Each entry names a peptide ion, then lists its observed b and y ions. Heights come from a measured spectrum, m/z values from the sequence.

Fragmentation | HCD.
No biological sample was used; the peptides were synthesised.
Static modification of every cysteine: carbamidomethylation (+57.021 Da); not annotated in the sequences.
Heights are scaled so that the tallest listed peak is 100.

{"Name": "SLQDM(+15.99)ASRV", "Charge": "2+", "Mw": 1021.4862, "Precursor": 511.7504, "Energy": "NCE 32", "peak_mz": [118.0863,201.1234,274.1874,290.1496,329.1819,347.6631,361.2194,411.6924,432.2565,444.2089,453.2109,468.2344,579.2919,694.3188,822.3774], "y": [4.0,55.0,15.0,6.0,8.0,3.0,38.0,21.0,51.0,5.0,2.0,6.0,38.0,100.0,90.0], "assignment": ["y1","b2","y2","y5^2","b3","y6^2","y3","y7^2","y4","b4","b8^2","y8^2","y5","y6","y7"]}

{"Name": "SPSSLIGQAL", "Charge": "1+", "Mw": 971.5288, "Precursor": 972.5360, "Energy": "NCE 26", "peak_mz": [185.0921,272.1241,331.1976,359.1561,388.2191,472.2402,501.3031,585.3243,614.3872,642.3457,701.4192,770.4043,788.4512,841.4414,885.5040], "y": [4.0,5.0,4.0,8.0,4.0,68.0,24.0,100.0,9.0,19.0,5.0,59.0,2.0,71.0,3.0], "assignment": ["b2","b3","y3","b4","y4","b5","y5","b6","y6","b7","y7","b8","y8","b9","y9"]}

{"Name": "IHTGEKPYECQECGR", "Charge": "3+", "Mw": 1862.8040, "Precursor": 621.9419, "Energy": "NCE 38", "peak_mz": [175.1190,232.1404,251.1503,352.1979,392.1711,405.1551,521.2137,538.2620,551.2081,599.7344,649.2722,663.7819,666.3569,756.8139,807.3378,809.3029,875.8672,938.3455,1101.4088,1198.4615,1326.5565,1512.6206], "y": [6.0,8.0,78.0,7.0,21.0,2.0,21.0,2.0,2.0,16.0,18.0,10.0,1.0,4.0,10.0,43.0,1.0,32.0,22.0,100.0,3.0,1.0], "assignment": ["y1","y2","b2","b3","y3","y6^2","y4","b5","y8^2","y9^2","y5","y10^2","b6","y12^2","y13^2","y6","y14^2","y7","y8","y9","y10","y12"]}

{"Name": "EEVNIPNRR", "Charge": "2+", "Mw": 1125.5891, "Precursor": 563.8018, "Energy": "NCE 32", "peak_mz": [175.1190,259.0925,271.6615,358.1609,385.2250,434.7592,472.2038,499.2805,542.3157,769.4427,952.4847], "y": [47.8,80.6,19.4,17.9,11.9,100.0,29.9,49.2,56.7,16.4,22.4], "assignment": ["y1","b2","y4^2","b3","y6^2","y7^2","b4","y8^2","y4","y6","b8"]}

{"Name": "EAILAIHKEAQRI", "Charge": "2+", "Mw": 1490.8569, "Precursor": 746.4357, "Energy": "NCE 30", "peak_mz": [201.0870,314.1711,427.2551,441.2512,487.2987,497.7932,498.2922,533.3118,589.8538,611.3763,616.3413,646.3959,680.8884,681.9144,744.4363,748.4352,876.5302,881.4952,994.5792,1005.5728,1065.6163,1178.7004], "y": [36.0,51.0,19.0,24.0,15.0,10.0,52.0,31.0,35.0,9.0,31.0,20.0,18.0,14.0,41.0,11.0,7.0,100.0,47.0,6.0,51.0,16.0], "assignment": ["b2","b3","b4","y7^2","y4","y8^2","b5","y9^2","y10^2","b6","y5","y11^2","b12^2","y12^2","y6","b7","b8","y7","y8","b9","y9","y10"]}

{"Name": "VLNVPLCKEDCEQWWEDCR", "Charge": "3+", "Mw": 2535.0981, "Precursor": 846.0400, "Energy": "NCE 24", "peak_mz": [175.1190,213.1598,327.2027,335.1496,426.2711,450.1765,476.1925,579.2191,765.2985,793.3711,870.8407,886.4108,950.8560,951.3777,1007.3980,1055.9244,1079.4364,1105.4586,1162.4801,1368.5095,1457.6763,1585.7349], "y": [2.1,11.6,44.2,10.5,16.8,4.2,2.1,8.4,16.8,3.2,1.1,3.2,4.2,13.7,1.1,100.0,2.1,8.4,21.1,2.1,1.1,1.1], "assignment": ["y1","b2","b3","y2","b4","y3","y6^2","y4","y5","b13^2","y12^2","b14^2","y13^2","y6","y14^2","y15^2","y7","y16^2","y17^2","y9","b12","b13"]}

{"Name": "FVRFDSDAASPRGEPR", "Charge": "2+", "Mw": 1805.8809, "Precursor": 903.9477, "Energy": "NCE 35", "peak_mz": [175.1190,247.1441,272.1717,403.2452,458.2358,470.7516,571.7811,665.3406,675.3335,768.3655,816.8919,867.3995,940.4959,1096.5059,1142.5549,1535.7238], "y": [37.0,7.0,100.0,21.0,17.0,17.0,9.0,63.0,8.0,22.0,24.0,86.0,43.0,11.0,19.0,8.0], "assignment": ["y1","b2","y2","b3","y4","y9^2","y11^2","b5","b12^2","b14^2","b15^2","b7","y9","b10","y11","b14"]}